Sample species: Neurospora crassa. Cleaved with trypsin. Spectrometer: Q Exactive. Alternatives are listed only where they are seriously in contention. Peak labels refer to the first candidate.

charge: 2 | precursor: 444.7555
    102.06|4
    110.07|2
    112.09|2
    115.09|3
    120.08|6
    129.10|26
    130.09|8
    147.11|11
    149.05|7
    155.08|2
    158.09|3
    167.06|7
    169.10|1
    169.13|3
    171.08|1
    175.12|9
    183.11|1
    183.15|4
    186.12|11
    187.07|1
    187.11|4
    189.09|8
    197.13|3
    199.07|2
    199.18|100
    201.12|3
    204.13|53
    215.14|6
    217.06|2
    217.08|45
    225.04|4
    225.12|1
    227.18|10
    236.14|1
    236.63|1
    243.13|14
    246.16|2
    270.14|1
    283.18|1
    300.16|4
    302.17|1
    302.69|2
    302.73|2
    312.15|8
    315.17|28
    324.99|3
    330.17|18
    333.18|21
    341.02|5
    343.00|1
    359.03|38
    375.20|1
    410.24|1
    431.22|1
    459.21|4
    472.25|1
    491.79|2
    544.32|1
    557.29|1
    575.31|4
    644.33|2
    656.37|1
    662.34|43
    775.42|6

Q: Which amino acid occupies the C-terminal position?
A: It is lysine (K).

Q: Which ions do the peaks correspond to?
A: 147.11 y1 +K, 204.13 y2 +G, 333.18 y3 +E, 575.31 y5 +EL, 662.34 y6 +S, 775.42 y7 +I, 227.18 b2 +LI, 129.10 y1-H2O, 130.09 y1-NH3, 186.12 y2-H2O, 187.11 y2-NH3, 315.17 y3-H2O, 557.29 y5-H2O, 644.33 y6-H2O, 199.18 a2, 183.11 int. IS-H2O, 187.07 int. EG, 189.09 int. SE-CO, 199.07 int. SE-H2O, 201.12 int. IS, 215.14 int. EL-CO, 217.08 int. SE, 225.12 int. EL-H2O, 243.13 int. EL, 300.16 int. LEG, 312.15 int. ISE-H2O, 330.17 int. ISE, 459.21 int. SELE, 102.06 immonium E

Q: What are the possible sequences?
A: LISELEGK - very strong, 99%

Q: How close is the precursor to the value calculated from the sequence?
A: Calculation gives m/z 444.7555, hence an error of +0.1 ppm.